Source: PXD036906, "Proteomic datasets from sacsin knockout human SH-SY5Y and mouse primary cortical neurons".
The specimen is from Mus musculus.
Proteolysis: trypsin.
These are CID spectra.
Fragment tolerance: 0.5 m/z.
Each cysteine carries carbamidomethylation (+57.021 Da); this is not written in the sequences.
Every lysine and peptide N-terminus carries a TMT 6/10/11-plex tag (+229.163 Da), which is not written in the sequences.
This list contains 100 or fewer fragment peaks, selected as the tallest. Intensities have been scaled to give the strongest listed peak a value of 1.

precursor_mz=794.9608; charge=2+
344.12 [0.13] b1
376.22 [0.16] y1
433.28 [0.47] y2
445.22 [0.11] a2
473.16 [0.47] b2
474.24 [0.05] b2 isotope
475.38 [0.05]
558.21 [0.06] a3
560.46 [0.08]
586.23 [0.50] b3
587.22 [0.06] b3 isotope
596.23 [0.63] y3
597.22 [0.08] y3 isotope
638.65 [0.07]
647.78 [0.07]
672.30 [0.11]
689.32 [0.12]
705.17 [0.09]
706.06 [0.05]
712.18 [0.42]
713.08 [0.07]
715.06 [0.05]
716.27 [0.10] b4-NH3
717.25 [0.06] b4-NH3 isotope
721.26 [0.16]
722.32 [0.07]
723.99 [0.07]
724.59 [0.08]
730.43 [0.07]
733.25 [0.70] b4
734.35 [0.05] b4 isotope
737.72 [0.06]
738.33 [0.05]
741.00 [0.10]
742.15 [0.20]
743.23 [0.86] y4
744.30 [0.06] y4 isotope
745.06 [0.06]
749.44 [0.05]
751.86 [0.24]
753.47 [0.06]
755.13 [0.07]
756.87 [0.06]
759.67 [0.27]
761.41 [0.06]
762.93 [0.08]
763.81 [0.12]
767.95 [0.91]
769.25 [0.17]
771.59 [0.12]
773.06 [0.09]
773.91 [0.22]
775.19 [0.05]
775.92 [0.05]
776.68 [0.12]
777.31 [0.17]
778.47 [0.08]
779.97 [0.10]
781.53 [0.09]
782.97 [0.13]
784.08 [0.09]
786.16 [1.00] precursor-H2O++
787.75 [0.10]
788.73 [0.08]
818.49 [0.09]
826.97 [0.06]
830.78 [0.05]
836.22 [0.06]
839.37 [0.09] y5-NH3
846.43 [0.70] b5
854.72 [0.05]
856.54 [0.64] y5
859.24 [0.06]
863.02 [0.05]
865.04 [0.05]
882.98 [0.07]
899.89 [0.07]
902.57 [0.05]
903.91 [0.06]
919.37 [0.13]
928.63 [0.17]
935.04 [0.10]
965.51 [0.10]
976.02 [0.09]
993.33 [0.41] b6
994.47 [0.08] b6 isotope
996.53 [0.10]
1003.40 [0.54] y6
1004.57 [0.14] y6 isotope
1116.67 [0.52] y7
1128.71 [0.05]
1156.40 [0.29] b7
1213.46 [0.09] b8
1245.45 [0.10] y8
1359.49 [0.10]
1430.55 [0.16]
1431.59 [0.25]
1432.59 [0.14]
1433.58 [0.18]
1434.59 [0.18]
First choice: NELFLFYGK
Estimated probability: 99%
PTMs: only the fixed ones; Molecular formula: C72[13C]8H119N13[15N]2O18; Matched intensity: 53%; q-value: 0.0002; Order taken from the database: none